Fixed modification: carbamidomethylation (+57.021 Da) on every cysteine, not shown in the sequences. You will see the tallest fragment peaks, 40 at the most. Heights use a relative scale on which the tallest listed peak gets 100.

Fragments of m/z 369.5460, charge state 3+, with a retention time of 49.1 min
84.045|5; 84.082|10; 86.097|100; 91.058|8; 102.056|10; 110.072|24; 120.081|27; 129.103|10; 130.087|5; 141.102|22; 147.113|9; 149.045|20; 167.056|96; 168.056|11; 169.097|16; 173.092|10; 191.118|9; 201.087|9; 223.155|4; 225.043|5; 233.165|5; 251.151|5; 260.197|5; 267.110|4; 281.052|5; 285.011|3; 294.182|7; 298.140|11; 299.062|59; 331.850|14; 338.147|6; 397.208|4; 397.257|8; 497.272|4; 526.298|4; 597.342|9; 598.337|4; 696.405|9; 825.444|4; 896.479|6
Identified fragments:
imm. E-H2O	84.045
imm. K-NH3	84.082
imm. L/I	86.097
imm. E	102.056
imm. H	110.072
y1-H2O	129.103
y1-NH3	130.087
y1	147.113
y2	260.197
internal PAE	298.140
y9+++	331.850
internal AEH	338.147
internal PAEV	397.208
y3	397.257
y9++	497.272
y4	526.298
y5	597.342
y6	696.405
y7	825.444
y8	896.479
Top candidate: IPAEVAEHLK
Estimated probability: 99%
Runners-up: -
Mods: none | Theoretical neutral mass: 1105.6132 Da | Precursor error: +2.7 ppm | Intensity explained: 44% | Precursor neutral mass: 1105.616 Da | Peptide ends: one end was not made by the enzyme | Order taken from the database: none

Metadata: Proteins were cut into peptides with trypsin. Fragmentation method: HCD.